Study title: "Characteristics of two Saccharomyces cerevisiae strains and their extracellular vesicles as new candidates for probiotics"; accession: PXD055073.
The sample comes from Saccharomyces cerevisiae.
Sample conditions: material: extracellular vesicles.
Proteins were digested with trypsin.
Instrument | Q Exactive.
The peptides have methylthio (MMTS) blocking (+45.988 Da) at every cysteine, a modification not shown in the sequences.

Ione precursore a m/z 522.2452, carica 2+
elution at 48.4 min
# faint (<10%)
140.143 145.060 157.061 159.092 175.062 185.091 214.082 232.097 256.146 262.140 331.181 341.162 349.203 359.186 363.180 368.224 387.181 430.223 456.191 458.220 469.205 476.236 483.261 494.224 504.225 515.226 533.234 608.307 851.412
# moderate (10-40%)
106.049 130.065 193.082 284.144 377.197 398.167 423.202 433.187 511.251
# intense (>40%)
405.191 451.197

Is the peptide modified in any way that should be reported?
None to report.

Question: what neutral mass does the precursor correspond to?
Taking the proton mass 1.00728 off the m/z and then multiplying by 2 gives 1042.476 Da.

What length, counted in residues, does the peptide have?
Length: 10 residues.

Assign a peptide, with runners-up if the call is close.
{"DPANLPWGSS": 0.99}

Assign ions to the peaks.
  106.049 y1
  159.092 imm. W
  185.091 a2
  193.082 y2
  232.097 y3-18
  341.162 int. PWG
  398.167 b4
  494.224 b5-17
  511.251 b5
  515.226 y5-18
  533.234 y5
  608.307 b6
  851.412 b8

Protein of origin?
Glyceraldehyde-3-phosphate dehydrogenase 3 (TDH3, P00359), residues 79 to 88.

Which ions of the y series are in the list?
y1, y2 and y5.

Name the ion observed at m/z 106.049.
At m/z 106.049: y1, corresponding to the last residue (S), charge 1+.

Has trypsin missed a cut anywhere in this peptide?
It has none.